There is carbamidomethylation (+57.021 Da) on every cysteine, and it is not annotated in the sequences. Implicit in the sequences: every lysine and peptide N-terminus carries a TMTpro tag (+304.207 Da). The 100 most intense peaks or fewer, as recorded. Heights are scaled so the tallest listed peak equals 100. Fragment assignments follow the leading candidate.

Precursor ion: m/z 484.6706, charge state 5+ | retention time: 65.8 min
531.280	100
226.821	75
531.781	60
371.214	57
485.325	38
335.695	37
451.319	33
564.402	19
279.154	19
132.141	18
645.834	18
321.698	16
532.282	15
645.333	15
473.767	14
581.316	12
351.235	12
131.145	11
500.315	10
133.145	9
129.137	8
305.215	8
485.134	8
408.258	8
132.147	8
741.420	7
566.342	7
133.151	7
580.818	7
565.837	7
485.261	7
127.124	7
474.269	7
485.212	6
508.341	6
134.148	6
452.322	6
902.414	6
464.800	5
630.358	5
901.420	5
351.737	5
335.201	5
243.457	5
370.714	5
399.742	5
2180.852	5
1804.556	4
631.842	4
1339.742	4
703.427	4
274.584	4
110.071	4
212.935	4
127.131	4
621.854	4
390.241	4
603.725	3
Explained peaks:
110.071 → imm. H
127.124 → reporter
127.131 → reporter
129.137 → reporter
131.145 → reporter
132.141 → reporter
132.147 → reporter
133.145 → reporter
133.151 → reporter
134.148 → reporter
305.215 → cleaved tag
351.235 → y3²⁺
351.737 → y3²⁺ M+1
399.742 → y4-NH3²⁺
408.258 → y4²⁺
451.319 → y1
452.322 → y1 M+1
464.800 → y5²⁺
473.767 → b6²⁺
474.269 → b6²⁺ M+1
500.315 → y6²⁺
531.280 → b7²⁺
531.781 → b7²⁺ M+1
532.282 → b7²⁺ M+2
564.402 → y2
565.837 → y7²⁺
566.342 → y7²⁺ M+1
580.818 → b8²⁺
621.854 → y8-NH3²⁺
630.358 → y8²⁺
645.333 → b9²⁺
645.834 → b9²⁺ M+1
Suggested sequence: RPVSSDDVEMAINHIK
Chance of being right: 85%
Other candidates: RPVSSDDVEMALNHIK (confidence 15%)
I/L variants: identical fragment masses.
PTMs: only the fixed ones; Precursor mass error: -0.8 ppm; Matched intensity: 56%; Neutral mass: 2418.317 Da

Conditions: The protein sample was treated with trypsin for digestion. Data acquired on Orbitrap Fusion Lumos.